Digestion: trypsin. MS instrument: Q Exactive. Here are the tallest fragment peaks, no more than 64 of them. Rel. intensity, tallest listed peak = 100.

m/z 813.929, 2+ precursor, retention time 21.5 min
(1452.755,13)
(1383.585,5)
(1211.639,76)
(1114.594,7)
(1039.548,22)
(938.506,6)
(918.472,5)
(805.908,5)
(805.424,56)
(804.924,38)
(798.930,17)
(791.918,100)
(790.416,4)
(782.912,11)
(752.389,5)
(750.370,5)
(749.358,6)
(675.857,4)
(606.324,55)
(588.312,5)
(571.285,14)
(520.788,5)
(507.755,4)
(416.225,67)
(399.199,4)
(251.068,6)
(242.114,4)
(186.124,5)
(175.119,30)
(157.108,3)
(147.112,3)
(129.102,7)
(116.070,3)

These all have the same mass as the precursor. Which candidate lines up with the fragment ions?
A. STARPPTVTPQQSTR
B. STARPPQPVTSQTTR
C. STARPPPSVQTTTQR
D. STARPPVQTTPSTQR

Option D: STARPPVQTTPSTQR. Compare the matched b and y ions: 6 for A, 6 for B, 6 for C and 11 for D.

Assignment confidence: confident, 99%
Peak identities:
157.108 y1-H2O
175.119 y1
242.114 b3-H2O
399.199 b4-NH3
416.225 b4
571.285 y5-NH3
588.312 y5
606.324 y11^2
675.857 y12-NH3^2
790.416 y7
804.924 precursor-H2O^2
805.424 precursor-NH3^2
918.472 y8
938.506 b9
1039.548 b10
1114.594 y10
1211.639 y11
1452.755 b14